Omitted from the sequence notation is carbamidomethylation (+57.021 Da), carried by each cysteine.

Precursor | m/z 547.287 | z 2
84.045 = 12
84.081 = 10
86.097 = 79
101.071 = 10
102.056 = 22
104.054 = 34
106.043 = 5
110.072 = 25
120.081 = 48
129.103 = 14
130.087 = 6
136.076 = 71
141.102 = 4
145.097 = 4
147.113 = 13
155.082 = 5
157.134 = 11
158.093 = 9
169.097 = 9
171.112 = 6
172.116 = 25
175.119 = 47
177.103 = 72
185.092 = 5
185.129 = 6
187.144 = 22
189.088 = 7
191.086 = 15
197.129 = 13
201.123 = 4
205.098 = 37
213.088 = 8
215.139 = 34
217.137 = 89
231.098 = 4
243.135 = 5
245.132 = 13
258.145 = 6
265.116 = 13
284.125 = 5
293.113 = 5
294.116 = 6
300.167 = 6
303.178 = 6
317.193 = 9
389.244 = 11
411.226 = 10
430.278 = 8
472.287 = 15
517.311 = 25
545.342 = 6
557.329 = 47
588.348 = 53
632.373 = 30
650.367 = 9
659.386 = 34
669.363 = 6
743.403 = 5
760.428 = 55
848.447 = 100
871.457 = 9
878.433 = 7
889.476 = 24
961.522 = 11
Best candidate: GFETAASLAAR
Certainty: 99%
Modifications: none
Theoretical neutral mass: 1092.5564 Da
Share of listed intensity explained: 42%
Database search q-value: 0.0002
Order not fixed by the main ion series: G1-F2
Fragment matches: 84.045 (Imm-E-18), 86.097 (Imm-L/I), 102.056 (Imm-E), 120.081 (Imm-F), 158.093 (y1-17), 175.119 (y1), 177.103 (a2), 205.098 (b2), 300.167 (y3-17), 317.193 (y3), 430.278 (y4), 517.311 (y5), 588.348 (y6), 659.386 (y7), 743.403 (y8-17), 760.428 (y8), 871.457 (y9-18), 889.476 (y9)

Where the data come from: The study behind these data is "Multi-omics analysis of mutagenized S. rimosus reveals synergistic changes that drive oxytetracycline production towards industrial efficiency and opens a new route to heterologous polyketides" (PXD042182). Sample species: Streptomyces rimosus subsp. rimosus. Sample details: material: cells. Cleavage enzyme: trypsin. Run on Q Exactive HF. The peak lists were processed by MaxQuant, which moves fragments of known charge to their 1+ m/z.